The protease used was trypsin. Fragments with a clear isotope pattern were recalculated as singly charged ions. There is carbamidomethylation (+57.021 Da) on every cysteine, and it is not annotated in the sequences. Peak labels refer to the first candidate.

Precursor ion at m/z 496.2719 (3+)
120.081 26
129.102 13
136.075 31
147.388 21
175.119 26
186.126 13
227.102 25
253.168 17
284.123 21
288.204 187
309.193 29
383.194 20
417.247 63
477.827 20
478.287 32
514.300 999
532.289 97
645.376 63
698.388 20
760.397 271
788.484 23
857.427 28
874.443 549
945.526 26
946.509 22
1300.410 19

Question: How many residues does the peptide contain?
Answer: 12 residues.

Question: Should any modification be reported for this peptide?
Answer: No, none to report.

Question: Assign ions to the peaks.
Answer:
ion	m/z
y_1	175.119
y_2	288.204
y_3	417.247
y_4	514.300
b_4	532.289
b_5	645.376
b_6	760.397
b_7	874.443
b_2-NH3	253.168
internal-PE	227.102
immonium F	120.081

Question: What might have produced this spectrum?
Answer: LRDFIDNVPEIR (confidence 0.99)

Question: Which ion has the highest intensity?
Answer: The ion observed at m/z 514.300 is y_4. It represents the last 4 residues (PEIR), charge 1+.

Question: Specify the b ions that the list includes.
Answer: b4, b5, b6 and b7.

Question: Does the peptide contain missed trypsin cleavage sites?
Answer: Yes; the enzyme missed 1, after R2.

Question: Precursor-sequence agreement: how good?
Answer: The calculated m/z comes out at 496.2719, for an error of -0.1 ppm.